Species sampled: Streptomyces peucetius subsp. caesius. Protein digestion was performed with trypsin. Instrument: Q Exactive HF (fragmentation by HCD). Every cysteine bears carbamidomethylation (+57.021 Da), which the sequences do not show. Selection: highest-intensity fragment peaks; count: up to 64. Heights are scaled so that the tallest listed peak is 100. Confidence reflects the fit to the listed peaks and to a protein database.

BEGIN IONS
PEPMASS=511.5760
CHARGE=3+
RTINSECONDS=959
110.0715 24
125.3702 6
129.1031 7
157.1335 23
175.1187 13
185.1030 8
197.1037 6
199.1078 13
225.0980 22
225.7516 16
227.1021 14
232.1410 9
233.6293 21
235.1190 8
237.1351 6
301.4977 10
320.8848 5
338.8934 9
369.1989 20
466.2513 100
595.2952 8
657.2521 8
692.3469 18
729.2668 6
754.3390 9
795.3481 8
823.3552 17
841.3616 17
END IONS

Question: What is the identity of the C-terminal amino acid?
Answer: Arginine (R)

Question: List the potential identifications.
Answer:
#1 AISHSEESPEPHGR [high]

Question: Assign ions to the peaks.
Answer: 466.2513 [y4], 110.0715 [immonium H], 157.1335 [a2], 225.0980 [int. SH], 233.6293 [y4^2], 369.1989 [y3], 692.3469 [y6], 823.3552 [b8-18], 841.3616 [b8], 227.1021 [int. PE], 199.1078 [int. PE-28], 175.1187 [y1], 232.1410 [y2], 754.3390 [b7], 185.1030 [y3^2], 235.1190 [int. PH], 595.2952 [y5], 197.1037 [int. SH-28]

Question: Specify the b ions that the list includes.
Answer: b7 and b8.

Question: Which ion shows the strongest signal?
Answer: m/z 466.2513 represents y4, namely the last 4 residues (PHGR), charge 1+.

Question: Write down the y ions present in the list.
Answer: y1, y2, y3, y4, y5 and y6.

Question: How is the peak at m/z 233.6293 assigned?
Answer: The ion observed at m/z 233.6293 is y4^2. It represents the last 4 residues (PHGR), charge 2+.